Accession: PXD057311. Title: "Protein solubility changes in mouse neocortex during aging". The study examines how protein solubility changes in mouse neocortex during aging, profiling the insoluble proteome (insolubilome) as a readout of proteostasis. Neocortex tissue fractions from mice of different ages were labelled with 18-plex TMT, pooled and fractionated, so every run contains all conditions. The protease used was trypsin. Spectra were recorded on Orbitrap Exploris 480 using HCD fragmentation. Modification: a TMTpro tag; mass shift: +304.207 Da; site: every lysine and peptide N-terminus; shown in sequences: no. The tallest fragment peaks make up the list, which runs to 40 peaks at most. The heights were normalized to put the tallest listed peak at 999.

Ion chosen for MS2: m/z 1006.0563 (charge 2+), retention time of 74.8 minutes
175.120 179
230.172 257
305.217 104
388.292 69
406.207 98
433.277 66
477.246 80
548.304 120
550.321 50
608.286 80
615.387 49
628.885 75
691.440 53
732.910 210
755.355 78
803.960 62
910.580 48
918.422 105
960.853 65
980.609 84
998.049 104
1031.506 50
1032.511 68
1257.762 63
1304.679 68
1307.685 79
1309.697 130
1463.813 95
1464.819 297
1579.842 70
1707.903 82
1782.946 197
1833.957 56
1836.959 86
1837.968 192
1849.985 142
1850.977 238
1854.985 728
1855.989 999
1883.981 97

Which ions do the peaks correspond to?
- y1 +R, 175.120
- y4 +GSS, 406.207
- y5 +A, 477.246
- y6 +M, 608.286
- y7 +F, 755.355
- y8 +Y, 918.422
- y9 +I, 1031.506
- y10 +K, 1463.813
- b1 +Q, 433.277
- b2 +D, 548.304
- b3 +K, 980.609
- intact tag, 305.217

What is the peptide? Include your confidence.
QDKIYFMAGSSR
Chance of being right: 99%
Runners-up: nothing close

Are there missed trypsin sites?
It contains 1, located after K3.

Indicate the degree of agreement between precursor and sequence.
The theoretical value, m/z 1006.0500, yields a relative error of +6.3 ppm.

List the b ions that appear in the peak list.
b1, b2 and b3.